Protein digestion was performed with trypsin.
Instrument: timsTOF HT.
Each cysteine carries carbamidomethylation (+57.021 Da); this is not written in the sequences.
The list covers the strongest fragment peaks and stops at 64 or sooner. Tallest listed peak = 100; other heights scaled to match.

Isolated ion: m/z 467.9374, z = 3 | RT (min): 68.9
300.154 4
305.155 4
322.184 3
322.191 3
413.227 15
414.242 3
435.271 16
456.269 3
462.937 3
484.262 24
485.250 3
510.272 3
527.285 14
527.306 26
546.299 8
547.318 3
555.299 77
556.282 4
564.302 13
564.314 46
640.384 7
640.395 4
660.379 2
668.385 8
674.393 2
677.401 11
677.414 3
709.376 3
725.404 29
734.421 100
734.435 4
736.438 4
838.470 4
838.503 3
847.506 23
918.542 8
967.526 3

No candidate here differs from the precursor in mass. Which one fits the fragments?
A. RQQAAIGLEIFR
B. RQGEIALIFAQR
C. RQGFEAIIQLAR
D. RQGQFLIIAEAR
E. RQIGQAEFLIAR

A fits best. How many b and y ions does each candidate match? 14 for A, 0 for B, 0 for C, 0 for D and 0 for E.

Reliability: 99%
What each peak is:
ion	m/z
y2	322.184
y3	435.271
y4	564.314
y5	677.401
y6	734.421
y7	847.506
y8	918.542
b3	413.227
b4	484.262
b5	555.299
b6	668.385
b7	725.404
b8	838.503
b9	967.526
y4-H2O	546.299
y5-NH3	660.379
a4	456.269
a5	527.306
internal GLE	300.154